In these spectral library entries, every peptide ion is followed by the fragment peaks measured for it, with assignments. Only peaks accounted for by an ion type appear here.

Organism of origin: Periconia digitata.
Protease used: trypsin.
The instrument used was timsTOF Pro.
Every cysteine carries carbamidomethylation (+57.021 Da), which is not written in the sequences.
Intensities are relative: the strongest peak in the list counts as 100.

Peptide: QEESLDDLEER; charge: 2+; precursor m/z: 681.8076
316.148	4	int SLD
370.126	8	b3-17
433.196	14	y3
457.155	8	b4-17
546.284	18	y4
569.251	4	b5-18
661.310	36	y5
685.273	4	b6-17
758.329	3	y6-18
776.339	100	y6
800.291	5	b7-17
889.416	34	y7
958.450	10	y8-18
976.450	51	y8
1105.496	41	y9
1234.537	8	y10
Posterior probability: 90%

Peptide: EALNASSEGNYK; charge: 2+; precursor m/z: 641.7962
310.172	6	y2
410.200	25	b4-18
428.213	14	b4
464.212	6	y4-17
481.237	46	y4
499.240	18	b5
568.258	5	b6-18
586.281	7	b6
610.276	17	y5
697.309	85	y6
784.342	100	y7
838.363	15	y8-17
855.379	62	y8
952.412	12	y9-17
969.427	60	y9
1082.519	13	y10
1153.525	5	y11
1154.528	6	y11 isotope
Posterior probability: 99%

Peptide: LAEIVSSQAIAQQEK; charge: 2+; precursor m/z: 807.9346
314.166	8	b3
342.199	4	int EIV
404.207	4	y3
413.239	7	int AEIV
427.255	13	b4
498.323	5	a5
526.321	21	b5
532.268	19	y4
586.272	2	y5-17
603.302	35	y5
613.349	10	b6
651.363	5	y12^2
682.371	6	b7-18
715.877	8	y13^2
716.381	15	y6
769.418	2	y7-18
787.426	20	y7
810.435	3	b8-18
828.444	9	b8
881.462	4	b9-18
899.481	15	b9
915.483	10	y8
1002.509	24	y9
1012.563	14	b10
1071.539	3	y10-18
1083.602	3	b11
1089.550	62	y10
1188.619	34	y11
1194.639	3	b12-17
1283.677	2	y12-18
1614.859	100	precursor
Posterior probability: 99%

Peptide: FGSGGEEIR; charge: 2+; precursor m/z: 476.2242
288.201	1	y2
292.126	1	b3
349.147	2	b4
365.173	3	y7-18^2
374.179	1	y7^2
393.689	2	y8-18^2
417.242	6	y3
546.279	4	y4
603.305	22	y5
643.306	1	y6-17
660.324	43	y6
729.346	4	y7-18
747.356	71	y7
786.373	13	y8-18
804.379	100	y8
Posterior probability: 99%

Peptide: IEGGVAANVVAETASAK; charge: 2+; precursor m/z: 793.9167
343.158	1	int EGGV
428.249	3	a5
456.237	4	b5
499.279	1	a6
527.276	5	b6
570.319	2	a7
598.309	4	b7
606.303	3	y6
677.339	7	y7
712.358	2	b8
737.368	3	y16^2
776.410	13	y8
811.423	3	b9
875.480	3	y9
910.489	1	b10
989.515	9	y10
1060.557	10	y11
1131.593	16	y12
1230.654	1	y13
1344.707	11	y15
1586.824	100	precursor
Posterior probability: 99%